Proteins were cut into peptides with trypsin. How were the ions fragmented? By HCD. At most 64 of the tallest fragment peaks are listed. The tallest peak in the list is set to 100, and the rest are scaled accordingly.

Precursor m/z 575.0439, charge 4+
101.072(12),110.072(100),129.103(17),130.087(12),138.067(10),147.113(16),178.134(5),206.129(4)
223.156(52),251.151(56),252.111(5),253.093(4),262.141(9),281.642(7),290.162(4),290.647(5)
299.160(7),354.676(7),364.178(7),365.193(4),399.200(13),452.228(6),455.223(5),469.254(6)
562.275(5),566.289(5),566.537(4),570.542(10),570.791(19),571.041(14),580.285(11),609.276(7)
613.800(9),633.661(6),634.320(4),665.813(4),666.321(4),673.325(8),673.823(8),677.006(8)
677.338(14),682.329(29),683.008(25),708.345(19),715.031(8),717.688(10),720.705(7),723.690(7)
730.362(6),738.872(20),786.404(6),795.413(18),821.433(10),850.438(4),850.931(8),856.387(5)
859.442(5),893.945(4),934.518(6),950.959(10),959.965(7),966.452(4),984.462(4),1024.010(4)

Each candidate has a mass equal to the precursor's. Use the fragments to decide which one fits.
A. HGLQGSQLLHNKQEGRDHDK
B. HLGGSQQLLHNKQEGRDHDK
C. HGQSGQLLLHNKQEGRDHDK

B; HLGGSQQLLHNKQEGRDHDK.

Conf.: 99%
Peak labels: 101.072 = Imm-Q; 110.072 = Imm-H; 129.103 = y1-H2O+; 130.087 = y1-NH3+; 147.113 = y1+; 223.156 = a2+; 251.151 = b2+; 252.111 = int(HN); 253.093 = int(DH); 262.141 = y2+; 281.642 = b6-H2O++; 290.162 = b3-H2O+; 290.647 = b6++; 354.676 = b7++; 364.178 = y6++; 365.193 = b4+; 399.200 = y3+; 452.228 = b5+; 455.223 = y11+++; 562.275 = b6-H2O+; 570.542 = precursor-H2O++++; 570.791 = precursor-NH3++++; 571.041 = precursor-NH3++++ M+1; 580.285 = b6+; 613.800 = y10++; 633.661 = b17+++; 673.325 = y11-H2O++; 673.823 = y11-H2O++ M+1; 682.329 = y11++; 683.008 = y18+++; 708.345 = b7+; 717.688 = b19+++; 720.705 = y19+++; 730.362 = y12-NH3++; 738.872 = y12++; 786.404 = y13-H2O++; 795.413 = y13++; 821.433 = b8+; 850.438 = y14-H2O++; 850.931 = y14-NH3++; 856.387 = y7+; 859.442 = y14++; 934.518 = b9+; 984.462 = y8+; 1024.010 = y18++